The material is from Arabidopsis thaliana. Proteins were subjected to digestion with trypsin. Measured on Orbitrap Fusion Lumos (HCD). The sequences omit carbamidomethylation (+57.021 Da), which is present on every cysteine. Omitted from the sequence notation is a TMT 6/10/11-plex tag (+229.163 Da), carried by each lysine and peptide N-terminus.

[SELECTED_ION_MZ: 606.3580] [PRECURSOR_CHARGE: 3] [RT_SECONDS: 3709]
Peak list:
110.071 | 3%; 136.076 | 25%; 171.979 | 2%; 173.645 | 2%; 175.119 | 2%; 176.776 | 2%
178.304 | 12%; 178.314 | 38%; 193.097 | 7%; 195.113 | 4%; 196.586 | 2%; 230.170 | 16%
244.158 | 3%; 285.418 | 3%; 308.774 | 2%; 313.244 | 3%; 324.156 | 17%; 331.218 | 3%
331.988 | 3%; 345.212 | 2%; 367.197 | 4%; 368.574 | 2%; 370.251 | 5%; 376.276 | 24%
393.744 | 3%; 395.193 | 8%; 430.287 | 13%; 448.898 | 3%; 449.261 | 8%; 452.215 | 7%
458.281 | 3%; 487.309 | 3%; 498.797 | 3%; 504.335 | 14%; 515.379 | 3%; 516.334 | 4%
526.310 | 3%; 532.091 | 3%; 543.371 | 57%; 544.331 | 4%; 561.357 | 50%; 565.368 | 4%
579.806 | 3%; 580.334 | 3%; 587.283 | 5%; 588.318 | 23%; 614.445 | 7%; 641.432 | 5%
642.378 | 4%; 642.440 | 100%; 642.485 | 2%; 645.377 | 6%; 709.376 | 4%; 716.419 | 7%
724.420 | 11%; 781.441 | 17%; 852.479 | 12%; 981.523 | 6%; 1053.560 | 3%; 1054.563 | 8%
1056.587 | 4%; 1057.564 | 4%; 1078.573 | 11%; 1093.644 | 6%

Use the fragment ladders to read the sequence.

Precursor m/z 606.3580 at 3+ works out to 1816.052 Da neutral mass.

The y series goes from the C-terminus, and its starting value is water plus a proton (19.018):
y1 376.276: +357.258 = K(+229.16)
y2 504.335: +128.059 = Q
y3 561.357: +57.022 = G
y4 724.420: +163.063 = Y
y5 781.441: +57.021 = G
y6 852.479: +71.038 = A
y7 981.523: +129.044 = E
y8 1078.573: +97.050 = P
Mass difference, last y ion to MH+: 738.49 = a gap that this step does not resolve

b ladder from the N-terminus, baseline proton = 1.007:
b1 331.218: +330.211 = T with the terminal +229.16
b2 430.287: +99.069 = V
b3 543.371: +113.084 = L/I
b4 642.440: +99.069 = V
b ion 1093.644: +451.204 = a gap that this step does not resolve

Between the cleavages of b 642.440 and y 1078.573, by the precursor mass: 97.05 = P

Answer: the peptide is TVIVPPEAGYGQK, with calculated mass 1816.050 Da. Note that the steps do not separate L from I.

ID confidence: 99%
Labelled peaks:
immonium Y 136.076
int. PP 195.113
cleaved tag 230.170
y_2-NH3++ 244.158
int. PPE 324.156
b_1 331.218
y_1 376.276
int. PPEA 395.193
b_2 430.287
int. PPEAG 452.215
y_2-NH3 487.309
y_2 504.335
a_3 515.379
b_3 543.371
y_3-NH3 544.331
y_3 561.357
y_9-NH3++ 579.806
y_9++ 588.318
a_4 614.445
b_4 642.440
y_4 724.420
y_5 781.441
y_6 852.479
y_7 981.523
y_8 1078.573
b_9 1093.644